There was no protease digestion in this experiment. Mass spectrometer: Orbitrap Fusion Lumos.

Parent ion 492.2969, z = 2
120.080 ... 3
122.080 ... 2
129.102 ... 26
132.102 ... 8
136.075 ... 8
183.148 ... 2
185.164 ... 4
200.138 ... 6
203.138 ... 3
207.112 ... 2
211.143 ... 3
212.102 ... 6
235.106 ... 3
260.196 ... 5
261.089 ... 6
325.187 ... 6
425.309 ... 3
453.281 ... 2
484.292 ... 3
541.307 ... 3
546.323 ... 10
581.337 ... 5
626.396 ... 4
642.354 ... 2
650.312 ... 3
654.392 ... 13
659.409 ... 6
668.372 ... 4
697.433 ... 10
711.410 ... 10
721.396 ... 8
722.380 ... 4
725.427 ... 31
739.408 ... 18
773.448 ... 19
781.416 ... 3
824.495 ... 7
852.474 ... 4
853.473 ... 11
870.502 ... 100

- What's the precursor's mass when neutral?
  The neutral mass is 982.579 Da, from (m/z − 1.00728) × 2.

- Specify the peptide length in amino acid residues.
  A total of 9 residues.

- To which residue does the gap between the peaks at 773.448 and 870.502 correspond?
  A residue mass of 97.053, that of proline (P), matches the observed gap of 97.054.

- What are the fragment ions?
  {"132.102": "y1+ +L", "203.138": "y2+ +A", "546.323": "y5+ +KQS", "659.409": "y6+ +I", "773.448": "y7+ +N", "870.502": "y8+ +P", "211.143": "b2+ +IP", "325.187": "b3+ +N", "853.473": "y8-NH3+", "183.148": "a2+", "212.102": "internal PN", "453.281": "internal PNIK", "581.337": "internal PNIKQ", "668.372": "internal PNIKQS"}

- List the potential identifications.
  IPNIKQSAL
Confidence in the match: 0.99
Competing matches: none

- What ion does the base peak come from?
  The signal at m/z 870.502 corresponds to y8+, namely the last 8 residues (PNIKQSAL), charge 1+.

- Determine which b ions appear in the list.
  b2 and b3.